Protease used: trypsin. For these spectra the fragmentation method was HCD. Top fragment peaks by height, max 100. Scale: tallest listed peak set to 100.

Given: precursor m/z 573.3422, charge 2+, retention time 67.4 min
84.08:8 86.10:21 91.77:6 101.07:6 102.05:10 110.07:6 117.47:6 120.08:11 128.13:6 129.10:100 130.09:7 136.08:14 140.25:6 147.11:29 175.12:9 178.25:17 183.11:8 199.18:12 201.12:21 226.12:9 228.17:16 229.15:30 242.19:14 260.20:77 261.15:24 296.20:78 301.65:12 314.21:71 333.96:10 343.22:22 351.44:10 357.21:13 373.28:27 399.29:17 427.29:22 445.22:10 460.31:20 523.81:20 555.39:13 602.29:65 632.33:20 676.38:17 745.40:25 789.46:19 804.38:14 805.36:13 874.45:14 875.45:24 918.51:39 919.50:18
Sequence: VKELSESILK
Confidence in the match: 99%
Modifications: none
Monoisotopic mass: 1144.6703 Da
Mass error: -0.4 ppm
Intensity explained: 54%
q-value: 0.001
Assigned peaks:
147.11 y1
260.20 y2
373.28 y3
460.31 y4
676.38 y6
789.46 y7
918.51 y8
523.81 y9 2+
228.17 b2
357.21 b3
129.10 y1-H2O
130.09 y1-NH3
242.19 y2-H2O
296.20 internal SIL-H2O
314.21 internal SIL
84.08 Imm-K-NH3
86.10 Imm-L/I
102.05 Imm-E